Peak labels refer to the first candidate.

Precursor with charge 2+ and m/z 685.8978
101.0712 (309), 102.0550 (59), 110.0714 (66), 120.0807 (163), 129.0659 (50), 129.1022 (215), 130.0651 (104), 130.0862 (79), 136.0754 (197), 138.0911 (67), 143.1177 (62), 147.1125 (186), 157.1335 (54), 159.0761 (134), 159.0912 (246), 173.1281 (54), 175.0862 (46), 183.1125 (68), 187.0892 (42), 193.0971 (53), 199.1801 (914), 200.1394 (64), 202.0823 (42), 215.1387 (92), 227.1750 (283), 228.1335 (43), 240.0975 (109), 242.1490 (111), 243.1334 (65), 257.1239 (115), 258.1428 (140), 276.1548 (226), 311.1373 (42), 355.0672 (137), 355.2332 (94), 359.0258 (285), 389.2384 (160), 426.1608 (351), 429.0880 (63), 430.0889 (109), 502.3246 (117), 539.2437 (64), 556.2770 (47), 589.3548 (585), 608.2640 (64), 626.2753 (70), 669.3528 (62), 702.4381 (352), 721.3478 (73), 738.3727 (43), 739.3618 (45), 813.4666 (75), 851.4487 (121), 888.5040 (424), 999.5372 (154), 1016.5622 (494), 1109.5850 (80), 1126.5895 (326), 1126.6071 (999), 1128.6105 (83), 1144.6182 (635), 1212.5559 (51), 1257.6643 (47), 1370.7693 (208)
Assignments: 1126.6071 y9-H2O | 199.1801 a2 | 1144.6182 y9 | 589.3548 y5 | 1016.5622 y8 | 888.5040 y7 | 702.4381 y6 | 101.0712 Q immonium | 227.1750 b2 | 276.1548 y2 | 129.1022 y1-H2O | 147.1125 y1 | 389.2384 y3 | 999.5372 y8-NH3 | 258.1428 y2-H2O | 502.3246 y4 | 257.1239 internal QQ | 242.1490 internal IQ | 355.2332 b3 | 215.1387 internal IE-CO | 130.0862 y1-NH3 | 243.1334 internal IE | 669.3528 b5 | 102.0550 E immonium
Sequences that fit: {"IIQQE[+57.0215]ISLIEK": 0.90}
Mods: carbamidomethylation on E5; Formula: C61H107N15O20; Error: -0.5 ppm; Matched intensity: 63%; Protein: Dipeptidyl-peptidase (SAMN05444388_103407, A0A1M5LBB3); Neutral mass: 1369.781 Da; Order not shown by the fragments: none

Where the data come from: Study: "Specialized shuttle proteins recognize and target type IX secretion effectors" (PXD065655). The sample material stems from Flavobacterium johnsoniae. Conditions of this sample: strain: CJ1827 (streptomycin-resistant derivative of ATCC 17061); material: cell lysate; medium: Casitone Yeast Extract (CYE); extract: anti-GFP co-immunoprecipitation after DSSO cross-linking. Protein digestion was performed with trypsin. Recorded on Q Exactive Plus. Fragments with a clear isotope pattern were recalculated as singly charged ions.